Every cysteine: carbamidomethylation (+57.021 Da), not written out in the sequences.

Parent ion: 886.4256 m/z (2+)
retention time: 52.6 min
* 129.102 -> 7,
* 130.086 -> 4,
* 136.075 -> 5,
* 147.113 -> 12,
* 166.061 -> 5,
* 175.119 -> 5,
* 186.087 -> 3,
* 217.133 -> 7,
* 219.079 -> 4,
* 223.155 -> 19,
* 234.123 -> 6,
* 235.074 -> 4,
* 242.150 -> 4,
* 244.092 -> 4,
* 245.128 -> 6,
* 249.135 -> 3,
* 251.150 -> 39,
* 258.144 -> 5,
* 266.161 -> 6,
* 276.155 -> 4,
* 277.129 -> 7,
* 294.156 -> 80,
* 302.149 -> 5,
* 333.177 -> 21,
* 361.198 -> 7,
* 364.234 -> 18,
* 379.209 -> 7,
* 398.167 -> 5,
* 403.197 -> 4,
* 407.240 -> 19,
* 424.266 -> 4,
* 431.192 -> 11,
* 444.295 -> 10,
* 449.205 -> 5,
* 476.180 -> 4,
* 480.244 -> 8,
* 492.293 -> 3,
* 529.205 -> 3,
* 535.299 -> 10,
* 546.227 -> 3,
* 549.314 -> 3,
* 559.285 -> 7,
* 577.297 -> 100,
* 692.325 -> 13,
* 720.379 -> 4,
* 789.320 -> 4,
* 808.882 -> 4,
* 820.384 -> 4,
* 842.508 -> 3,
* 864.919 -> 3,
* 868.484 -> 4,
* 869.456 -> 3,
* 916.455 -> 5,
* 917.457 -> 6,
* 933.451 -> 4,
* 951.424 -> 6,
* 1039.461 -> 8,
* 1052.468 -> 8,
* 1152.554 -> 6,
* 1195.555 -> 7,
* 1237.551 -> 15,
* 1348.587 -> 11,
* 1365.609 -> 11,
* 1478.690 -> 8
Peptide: [Carbamyl]-LHLQGQTMQDPFGEK (0.99)
Chemical formula: C76H118N22O25S | Mass error: +0.4 ppm | From protein: Ubiquitin-conjugating enzyme E2 Z (UBE2Z, Q9H832) | Position in protein: 290-304 | Protein's organism: Homo sapiens
Peak labels: y5 = 577.297, b2 = 294.156, int(HL) = 251.150, y3 = 333.177, b3 = 407.240, int(HL-CO) = 223.155, y11 = 1237.551, y6 = 692.325, y1 = 147.113, int(PFGE) = 431.192, y12-NH3 = 1348.587, y12 = 1365.609, b4 = 535.299, y4 = 480.244, y9 = 1052.468, y13 = 1478.690, y5-H2O = 559.285, int(PF-CO) = 217.133, a1 = 129.102, int(HLQ) = 379.209, b10 = 1195.555, a2 = 266.161, int(PF) = 245.128, y8 = 951.424, int(PFG) = 302.149, y2-H2O = 258.144, b6 = 720.379, y1-NH3 = 130.086, int(QD) = 244.092, y2 = 276.155, int(LQ) = 242.150, y7 = 820.384, int(TMQD) = 476.180, int(QG) = 186.087

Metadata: The biological material was derived from Homo sapiens. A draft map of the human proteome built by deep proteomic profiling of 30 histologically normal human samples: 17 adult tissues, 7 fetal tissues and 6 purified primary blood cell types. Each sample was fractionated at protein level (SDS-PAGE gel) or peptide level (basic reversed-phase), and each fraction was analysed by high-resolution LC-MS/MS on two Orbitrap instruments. Conditions of this sample: clinical group: histologically normal; time: adult; material: monocytes; extract: basic reversed-phase peptide fractionation; method: basic reversed-phase fractionation, LTQ Orbitrap Elite; fraction: 10. Enzyme used for proteolysis: trypsin. The fragments were produced by HCD.